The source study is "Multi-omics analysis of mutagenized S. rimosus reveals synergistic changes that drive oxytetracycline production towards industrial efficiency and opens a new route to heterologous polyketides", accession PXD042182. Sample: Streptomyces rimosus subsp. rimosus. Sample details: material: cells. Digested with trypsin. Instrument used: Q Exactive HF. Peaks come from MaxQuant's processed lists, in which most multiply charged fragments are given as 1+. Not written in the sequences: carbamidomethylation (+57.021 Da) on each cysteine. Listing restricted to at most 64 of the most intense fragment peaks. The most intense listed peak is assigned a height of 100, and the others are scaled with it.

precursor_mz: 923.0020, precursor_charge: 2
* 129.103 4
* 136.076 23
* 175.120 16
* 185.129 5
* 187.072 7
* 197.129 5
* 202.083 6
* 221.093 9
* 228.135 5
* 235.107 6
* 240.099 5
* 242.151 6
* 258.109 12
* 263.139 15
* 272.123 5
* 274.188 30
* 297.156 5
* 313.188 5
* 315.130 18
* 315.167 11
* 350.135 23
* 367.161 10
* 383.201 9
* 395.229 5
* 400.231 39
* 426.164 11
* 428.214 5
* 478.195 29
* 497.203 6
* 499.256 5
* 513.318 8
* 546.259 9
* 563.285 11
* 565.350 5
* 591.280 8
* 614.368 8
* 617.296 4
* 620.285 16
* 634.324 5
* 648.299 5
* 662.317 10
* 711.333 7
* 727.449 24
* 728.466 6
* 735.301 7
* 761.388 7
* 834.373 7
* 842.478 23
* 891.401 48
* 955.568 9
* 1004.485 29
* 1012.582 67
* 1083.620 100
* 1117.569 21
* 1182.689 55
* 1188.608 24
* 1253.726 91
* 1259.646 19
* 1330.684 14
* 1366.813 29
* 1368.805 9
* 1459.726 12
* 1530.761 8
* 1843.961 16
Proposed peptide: YGEQIAVAGIDLTLPAGR selected as M+1
Certainty: 99%
Modified residues: none
Molecular formula: C82H134N22O26
Protein match: Daunorubicin/doxorubicin resistance ATP-binding protein DrrA (drrA6, A0ABY3YZZ7)
Protein positions: 42-59
Residues the ladder does not order: Y1-G2, P15-G17
Fragment annotation: 175.120: y1, 400.231: y4, 513.318: y5, 614.368: y6, 727.449: y7, 842.478: y8, 955.568: y9, 1012.582: y10, 1083.620: y11, 1182.689: y12, 1253.726: y13, 1366.813: y14, 221.093: b2, 350.135: b3, 478.195: b4, 591.280: b5, 662.317: b6, 761.388: b7, 383.201: y4-NH3, 563.285: a5, 634.324: a6, 185.129: internal IA, 187.072: internal GE, 228.135: internal VAG, 240.099: internal EQ-H2O, 242.151: internal QI, 258.109: internal EQ, 313.188: internal QIA, 315.130: internal GEQ, 428.214: internal GEQI, 136.076: Imm-Y